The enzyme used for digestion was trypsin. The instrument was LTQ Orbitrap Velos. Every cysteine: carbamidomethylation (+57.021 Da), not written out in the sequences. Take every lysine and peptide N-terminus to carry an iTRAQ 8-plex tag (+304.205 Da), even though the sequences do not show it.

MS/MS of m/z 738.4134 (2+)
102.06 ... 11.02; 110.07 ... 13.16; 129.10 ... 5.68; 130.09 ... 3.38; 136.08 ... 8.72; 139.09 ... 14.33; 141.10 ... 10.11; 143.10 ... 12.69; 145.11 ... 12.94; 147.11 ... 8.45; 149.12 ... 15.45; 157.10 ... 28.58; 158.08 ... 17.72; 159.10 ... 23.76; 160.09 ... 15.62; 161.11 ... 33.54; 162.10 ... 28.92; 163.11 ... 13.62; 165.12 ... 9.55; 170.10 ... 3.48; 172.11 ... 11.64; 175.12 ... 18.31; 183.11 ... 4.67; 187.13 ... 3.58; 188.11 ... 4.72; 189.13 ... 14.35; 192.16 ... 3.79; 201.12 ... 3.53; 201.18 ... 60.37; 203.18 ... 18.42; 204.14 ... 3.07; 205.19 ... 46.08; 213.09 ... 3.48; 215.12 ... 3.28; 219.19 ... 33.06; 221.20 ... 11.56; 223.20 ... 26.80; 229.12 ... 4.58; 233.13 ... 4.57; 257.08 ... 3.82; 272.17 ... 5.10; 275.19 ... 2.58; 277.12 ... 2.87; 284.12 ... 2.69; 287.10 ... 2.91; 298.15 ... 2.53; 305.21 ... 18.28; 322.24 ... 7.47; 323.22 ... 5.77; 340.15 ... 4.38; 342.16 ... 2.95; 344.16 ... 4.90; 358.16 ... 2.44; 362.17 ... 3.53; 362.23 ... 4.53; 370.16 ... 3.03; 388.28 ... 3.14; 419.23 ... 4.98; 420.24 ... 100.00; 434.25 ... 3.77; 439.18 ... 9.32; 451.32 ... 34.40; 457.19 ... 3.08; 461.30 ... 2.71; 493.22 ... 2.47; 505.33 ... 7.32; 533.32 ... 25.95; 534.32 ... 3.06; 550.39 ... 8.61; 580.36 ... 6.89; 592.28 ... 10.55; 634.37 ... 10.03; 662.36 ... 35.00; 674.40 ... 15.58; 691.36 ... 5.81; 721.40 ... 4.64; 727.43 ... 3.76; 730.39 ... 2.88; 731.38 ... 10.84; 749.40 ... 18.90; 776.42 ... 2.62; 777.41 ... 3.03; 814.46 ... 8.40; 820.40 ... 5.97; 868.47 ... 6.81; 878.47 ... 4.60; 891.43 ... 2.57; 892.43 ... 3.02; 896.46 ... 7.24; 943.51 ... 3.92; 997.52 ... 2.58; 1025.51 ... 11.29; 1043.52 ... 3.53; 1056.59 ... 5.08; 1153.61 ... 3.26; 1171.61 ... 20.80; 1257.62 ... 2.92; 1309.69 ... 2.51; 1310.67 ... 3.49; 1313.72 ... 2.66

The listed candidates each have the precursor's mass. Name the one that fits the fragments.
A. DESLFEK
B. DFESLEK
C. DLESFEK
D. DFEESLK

DLESFEK, labeled C. Matched b and y ions by option: 8 for A, 6 for B, 12 for C and 4 for D.

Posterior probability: 99%
Annotation: b1 = 420.24, b3 = 662.36, y1 = 451.32, b2 = 533.32, b4 = 749.40, tag ion = 305.21, b6 = 1025.51, E immonium = 102.06, b4-H2O = 731.38, a3 = 634.37, y4 = 814.46, a2 = 505.33, b5 = 896.46, y2 = 580.36, a5 = 868.47, y6 = 1056.59, a4 = 721.40, b5-H2O = 878.47, y5 = 943.51, y3 = 727.43, a6 = 997.52